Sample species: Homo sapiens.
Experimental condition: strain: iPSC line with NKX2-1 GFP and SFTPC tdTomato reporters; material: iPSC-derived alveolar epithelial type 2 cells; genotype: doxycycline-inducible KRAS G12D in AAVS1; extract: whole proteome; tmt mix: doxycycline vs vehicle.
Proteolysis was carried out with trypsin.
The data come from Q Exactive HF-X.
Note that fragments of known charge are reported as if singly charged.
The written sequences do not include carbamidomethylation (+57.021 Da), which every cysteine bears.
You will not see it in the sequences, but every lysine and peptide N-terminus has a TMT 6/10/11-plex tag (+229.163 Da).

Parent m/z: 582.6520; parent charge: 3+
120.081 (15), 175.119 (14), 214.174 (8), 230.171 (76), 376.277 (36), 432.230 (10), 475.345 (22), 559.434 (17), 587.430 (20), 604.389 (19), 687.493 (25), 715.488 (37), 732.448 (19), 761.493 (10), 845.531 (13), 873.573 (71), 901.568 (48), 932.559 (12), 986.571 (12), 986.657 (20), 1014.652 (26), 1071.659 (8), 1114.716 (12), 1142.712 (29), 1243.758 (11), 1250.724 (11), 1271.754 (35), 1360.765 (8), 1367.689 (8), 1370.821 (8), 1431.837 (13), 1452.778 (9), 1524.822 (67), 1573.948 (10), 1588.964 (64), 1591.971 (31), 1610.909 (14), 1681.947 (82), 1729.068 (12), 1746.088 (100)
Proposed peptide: SDKM(ox)NIFGGFR, 60%; alternatively something else, 40%
Fragment annotation:
120.081 15 Imm-F
175.119 14 y1
214.174 8 unknown
230.171 76 intact tag
376.277 36 unknown
432.230 10 b2
475.345 22 unknown
559.434 17 unknown
587.430 20 unknown
604.389 19 unknown
687.493 25 unknown
715.488 37 unknown
732.448 19 unknown
761.493 10 a3
845.531 13 unknown
873.573 71 unknown
901.568 48 unknown
932.559 12 unknown
986.571 12 b5-CH4SO
986.657 20 unknown
1014.652 26 unknown
1071.659 8 unknown
1114.716 12 unknown
1142.712 29 unknown
1243.758 11 unknown
1250.724 11 y9-CH4SO
1271.754 35 unknown
1360.765 8 b9-CH4SO
1367.689 8 unknown
1370.821 8 unknown
1431.837 13 unknown
1452.778 9 unknown
1524.822 67 unknown
1573.948 10 unknown
1588.964 64 unknown
1591.971 31 unknown
1610.909 14 unknown
1681.947 82 unknown
1729.068 12 unknown
1746.088 100 unknown